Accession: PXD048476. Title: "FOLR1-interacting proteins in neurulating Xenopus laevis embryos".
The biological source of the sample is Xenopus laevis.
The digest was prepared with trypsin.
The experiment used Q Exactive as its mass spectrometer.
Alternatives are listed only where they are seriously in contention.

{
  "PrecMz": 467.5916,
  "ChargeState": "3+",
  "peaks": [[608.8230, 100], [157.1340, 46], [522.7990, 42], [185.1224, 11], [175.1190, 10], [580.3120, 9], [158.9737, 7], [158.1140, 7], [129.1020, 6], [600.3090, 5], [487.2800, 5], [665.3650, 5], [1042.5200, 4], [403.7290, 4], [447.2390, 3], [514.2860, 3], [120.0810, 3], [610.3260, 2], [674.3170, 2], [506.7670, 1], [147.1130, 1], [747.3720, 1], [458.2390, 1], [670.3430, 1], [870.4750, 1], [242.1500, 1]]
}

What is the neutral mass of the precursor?
A neutral mass of 1399.753 Da follows from (m/z − 1.00728) × 3.

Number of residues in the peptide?
It has 13 residues.

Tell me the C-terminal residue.
Arginine [R].

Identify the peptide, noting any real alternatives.
ALGN[+0.9840]AGQRESIKR
Certainty: 99%

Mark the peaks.
608.8230 y11^2+, 157.1340 a2, 522.7990 y9^2+, 175.1190 y1, 580.3120 y10^2+, 600.3090 y11-NH3^2+, 487.2800 y8^2+, 665.3650 y12^2+, 514.2860 y9-NH3^2+, 242.1500 b3

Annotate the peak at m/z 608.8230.
Peak m/z 608.8230 -> y11^2+: the last 11 residues (GNAGQRESIKR), charge 2+.

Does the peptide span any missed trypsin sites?
2 altogether: after R8 and K12.